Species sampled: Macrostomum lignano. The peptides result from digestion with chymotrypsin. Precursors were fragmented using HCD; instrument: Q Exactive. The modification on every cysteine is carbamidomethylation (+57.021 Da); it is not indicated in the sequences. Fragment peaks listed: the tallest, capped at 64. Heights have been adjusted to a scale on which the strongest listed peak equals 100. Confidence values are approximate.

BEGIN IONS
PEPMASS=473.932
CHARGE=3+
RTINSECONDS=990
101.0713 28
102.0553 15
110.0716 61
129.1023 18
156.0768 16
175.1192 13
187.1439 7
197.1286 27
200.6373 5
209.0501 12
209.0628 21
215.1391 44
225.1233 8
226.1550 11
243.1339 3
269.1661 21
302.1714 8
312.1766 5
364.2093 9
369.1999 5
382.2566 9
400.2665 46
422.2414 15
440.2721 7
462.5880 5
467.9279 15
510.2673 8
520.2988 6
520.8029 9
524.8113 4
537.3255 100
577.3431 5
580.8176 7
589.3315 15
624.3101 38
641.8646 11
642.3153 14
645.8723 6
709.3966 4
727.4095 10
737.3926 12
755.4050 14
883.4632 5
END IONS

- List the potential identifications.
  ELERNLQPKRH (99%)

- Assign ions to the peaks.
  - y1, 156.0768
- y2, 312.1766
- y3, 440.2721
- y4, 537.3255
- y4^2, 269.1661
- y8^2, 524.8113
- y9^2, 589.3315
- y10^2, 645.8723
- b2, 243.1339
- b5, 642.3153
- b6, 755.4050
- b7, 883.4632
- y4-NH3, 520.2988
- y9-NH3^2, 580.8176
- b2-H2O, 225.1233
- b4-H2O, 510.2673
- b5-H2O, 624.3101
- b6-H2O, 737.3926
- b6-H2O^2, 369.1999
- a1, 102.0553
- a2, 215.1391
- a6, 727.4095
- p-H2O^3, 467.9279
- PK internal, 226.1550
- PKR internal, 382.2566
- imm(Q), 101.0713
- imm(H), 110.0716

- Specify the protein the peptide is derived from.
  SHSP domain-containing protein (BOX15_Mlig011207g2, A0A267EKQ7), residues 40 to 50; the same sequence is also encoded elsewhere (other genes: 1).